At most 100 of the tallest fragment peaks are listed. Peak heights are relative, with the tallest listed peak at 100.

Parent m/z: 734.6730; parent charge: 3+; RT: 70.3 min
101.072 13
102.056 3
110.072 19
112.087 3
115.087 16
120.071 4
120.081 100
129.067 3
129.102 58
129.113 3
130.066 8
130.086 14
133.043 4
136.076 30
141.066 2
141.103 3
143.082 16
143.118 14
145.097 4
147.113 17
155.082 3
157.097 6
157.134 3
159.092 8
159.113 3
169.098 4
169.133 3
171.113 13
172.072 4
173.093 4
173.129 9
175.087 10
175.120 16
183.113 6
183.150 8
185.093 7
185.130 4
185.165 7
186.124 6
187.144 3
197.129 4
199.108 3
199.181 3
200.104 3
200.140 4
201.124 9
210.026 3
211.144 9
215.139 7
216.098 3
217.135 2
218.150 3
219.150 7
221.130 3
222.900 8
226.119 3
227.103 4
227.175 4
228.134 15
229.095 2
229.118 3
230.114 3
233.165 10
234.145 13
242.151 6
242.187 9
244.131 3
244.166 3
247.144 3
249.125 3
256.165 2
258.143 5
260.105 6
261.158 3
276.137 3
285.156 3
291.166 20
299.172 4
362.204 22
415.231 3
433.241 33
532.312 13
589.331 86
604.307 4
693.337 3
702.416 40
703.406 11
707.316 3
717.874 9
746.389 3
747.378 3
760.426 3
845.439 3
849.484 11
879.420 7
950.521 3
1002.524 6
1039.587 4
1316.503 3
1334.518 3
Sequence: (carb)-LDC(cam)TTAGWGSC(cam)TFIGVAAGSK
Confidence: high
Modifications: carbamylation on the N-terminus, carbamidomethylation on C3 and carbamidomethylation on C11 | Molecular formula: C93H144N26O32S2 | Intensity explained: 63% | Bond coverage: 10 of 20 | Protein match: All-trans-retinol dehydrogenase [NAD(+)] ADH4 (ADH4, P08319) | Position in protein: 285-305
Fragment ions: {"101.072": "int AG-CO", "115.087": "int AA-CO", "120.081": "imm F", "129.067": "int AG", "129.102": "a1", "130.086": "y1-NH3", "133.043": "imm C(cam)", "143.082": "int AA", "143.118": "int IG-CO", "147.113": "y1", "157.097": "b1", "159.092": "imm W", "171.113": "int IG", "173.093": "y4-NH3 2+", "200.104": "int AAG", "216.098": "int AGS", "221.130": "int TF-CO", "228.134": "int GVA", "230.114": "int TAG", "233.165": "int FI-CO", "234.145": "y2", "242.151": "int VAA", "244.131": "a2", "249.125": "int TF", "258.143": "y6-NH3 2+", "261.158": "int FI", "291.166": "y3", "299.172": "int GVAA", "362.204": "y4", "415.231": "y5-H2O", "433.241": "y5", "532.312": "y6", "589.331": "y7", "702.416": "y8", "849.484": "y9"}

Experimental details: The sample is from Homo sapiens. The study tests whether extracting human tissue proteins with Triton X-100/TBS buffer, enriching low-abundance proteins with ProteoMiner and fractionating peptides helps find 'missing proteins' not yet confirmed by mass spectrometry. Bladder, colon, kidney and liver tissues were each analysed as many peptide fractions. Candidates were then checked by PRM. Sample details: material: liver tissue; method: LC-MS/MS, Q Exactive HF. Acquired with HCD fragmentation.